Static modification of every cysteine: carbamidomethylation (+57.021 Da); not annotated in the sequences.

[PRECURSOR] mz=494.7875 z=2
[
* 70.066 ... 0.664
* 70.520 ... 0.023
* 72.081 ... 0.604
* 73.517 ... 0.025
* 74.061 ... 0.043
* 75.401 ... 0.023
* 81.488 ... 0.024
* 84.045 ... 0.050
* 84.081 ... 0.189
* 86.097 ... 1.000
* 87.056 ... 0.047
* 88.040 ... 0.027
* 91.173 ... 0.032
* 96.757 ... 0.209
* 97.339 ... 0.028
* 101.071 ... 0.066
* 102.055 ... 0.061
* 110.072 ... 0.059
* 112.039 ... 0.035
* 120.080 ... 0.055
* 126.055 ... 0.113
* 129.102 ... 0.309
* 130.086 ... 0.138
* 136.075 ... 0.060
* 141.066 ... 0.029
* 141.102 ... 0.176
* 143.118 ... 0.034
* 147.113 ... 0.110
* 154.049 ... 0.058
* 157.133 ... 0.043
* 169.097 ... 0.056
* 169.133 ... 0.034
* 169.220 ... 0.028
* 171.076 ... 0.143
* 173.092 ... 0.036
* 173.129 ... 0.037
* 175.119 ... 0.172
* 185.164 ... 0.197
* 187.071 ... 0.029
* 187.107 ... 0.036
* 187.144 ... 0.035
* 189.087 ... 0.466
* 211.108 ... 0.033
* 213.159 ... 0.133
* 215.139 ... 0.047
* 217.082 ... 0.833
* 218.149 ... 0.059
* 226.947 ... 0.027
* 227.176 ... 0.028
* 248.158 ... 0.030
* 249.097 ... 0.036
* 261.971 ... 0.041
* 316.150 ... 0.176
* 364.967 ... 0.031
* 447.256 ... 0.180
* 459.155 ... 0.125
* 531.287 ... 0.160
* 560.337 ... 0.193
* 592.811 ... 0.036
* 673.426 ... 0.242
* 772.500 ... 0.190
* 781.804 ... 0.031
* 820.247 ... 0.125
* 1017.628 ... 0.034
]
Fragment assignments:
ion	m/z
y1 +K	147.113
y2 +A	218.149
y4 +TQ	447.256
y5 +L	560.337
y6 +L	673.426
y7 +V	772.500
b2 +SE	217.082
b3 +V	316.150
y1-H2O	129.102
y1-NH3	130.086
a2	189.087
internal VL-CO	185.164
internal LT-CO	187.144
internal VL	213.159
internal LT	215.139
internal LL	227.176
imm V	72.081
imm T	74.061
imm E-H2O	84.045
imm K-NH3	84.081
imm L/I	86.097
imm Q	101.071
imm E	102.055
Proposed sequence: SEVLLTQAK
ID confidence: 0.99
Molecular formula: C43H77N11O15 | Calculated monoisotopic mass: 987.5601 Da | Share of listed intensity explained: 64% | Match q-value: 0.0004 | Source protein: VHS domain-containing protein (TRIADDRAFT_52898, B3RMR6) | Residues the ladder does not order: S1-E2, T6-Q7

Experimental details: Species sampled: Trichoplax sp. H2. Sample details: material: whole animals. For digestion, trypsin was used. Fragmentation was carried out by HCD, with Q Exactive as the instrument.